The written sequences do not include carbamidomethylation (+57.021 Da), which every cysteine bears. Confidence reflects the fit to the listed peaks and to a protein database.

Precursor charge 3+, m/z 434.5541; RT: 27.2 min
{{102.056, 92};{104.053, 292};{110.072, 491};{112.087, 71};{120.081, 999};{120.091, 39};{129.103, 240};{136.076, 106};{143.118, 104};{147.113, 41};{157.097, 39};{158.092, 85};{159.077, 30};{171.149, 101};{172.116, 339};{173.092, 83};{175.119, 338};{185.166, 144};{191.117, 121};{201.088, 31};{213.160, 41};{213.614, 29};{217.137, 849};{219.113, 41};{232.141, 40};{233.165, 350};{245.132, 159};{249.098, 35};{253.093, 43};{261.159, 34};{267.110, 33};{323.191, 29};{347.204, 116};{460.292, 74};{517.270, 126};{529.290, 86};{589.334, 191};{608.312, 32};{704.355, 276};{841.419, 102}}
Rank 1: LFAEHDEITAR - 99%
Chemical formula: C57H88N16O19
Calculated mass: 1300.6412 Da
Precursor mass error: -0.5 ppm
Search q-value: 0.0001
Measured neutral mass: 1300.640 Da
Stretches of unproven order: L1-F2, A3-E4, T9-A10
Ions assigned:
102.056: immonium E
110.072: immonium H
112.087: immonium R-NH3
120.081: immonium F
158.092: y1-NH3
173.092: internal-TA
175.119: y1
191.117: internal-FA-CO
201.088: internal-AE
219.113: internal-FA
233.165: a2
249.098: internal-EH-H2O
253.093: internal-HD
261.159: b2
267.110: internal-EH
347.204: y3
460.292: y4
589.334: y5
704.355: y6
841.419: y7

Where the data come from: Sampled organism(s): Microbacterium sp. Sample details: strain: HG3. Enzyme used for proteolysis: trypsin. Which instrument? Q Exactive HF.